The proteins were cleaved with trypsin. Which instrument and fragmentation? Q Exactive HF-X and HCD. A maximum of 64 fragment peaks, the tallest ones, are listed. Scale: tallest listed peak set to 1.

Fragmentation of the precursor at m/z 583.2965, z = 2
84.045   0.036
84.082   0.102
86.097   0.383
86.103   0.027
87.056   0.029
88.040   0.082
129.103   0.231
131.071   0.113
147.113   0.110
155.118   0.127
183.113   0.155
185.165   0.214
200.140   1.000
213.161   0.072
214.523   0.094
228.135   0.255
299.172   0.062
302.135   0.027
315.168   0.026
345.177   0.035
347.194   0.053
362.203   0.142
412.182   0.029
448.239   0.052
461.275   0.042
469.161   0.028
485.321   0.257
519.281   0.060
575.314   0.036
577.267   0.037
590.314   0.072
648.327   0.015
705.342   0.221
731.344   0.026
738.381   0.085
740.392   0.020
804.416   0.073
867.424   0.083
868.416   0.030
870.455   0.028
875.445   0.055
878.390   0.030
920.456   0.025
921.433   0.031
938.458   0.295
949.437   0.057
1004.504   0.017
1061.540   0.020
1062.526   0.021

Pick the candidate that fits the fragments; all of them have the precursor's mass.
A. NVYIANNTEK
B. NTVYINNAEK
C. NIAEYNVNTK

(C)

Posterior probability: 99%
Matched peaks: 147.11 (y1) | 362.20 (y3) | 461.28 (y4) | 575.31 (y5) | 738.38 (y6) | 867.42 (y7) | 938.46 (y8) | 228.14 (b2) | 299.17 (b3) | 129.10 (y1-H2O) | 345.18 (y3-NH3) | 920.46 (y8-H2O) | 921.43 (y8-NH3) | 87.06 (a1) | 200.14 (a2) | 315.17 (internal-VNT) | 84.05 (imm(E-H2O)) | 84.08 (imm(K-NH3)) | 86.10 (imm(L/I))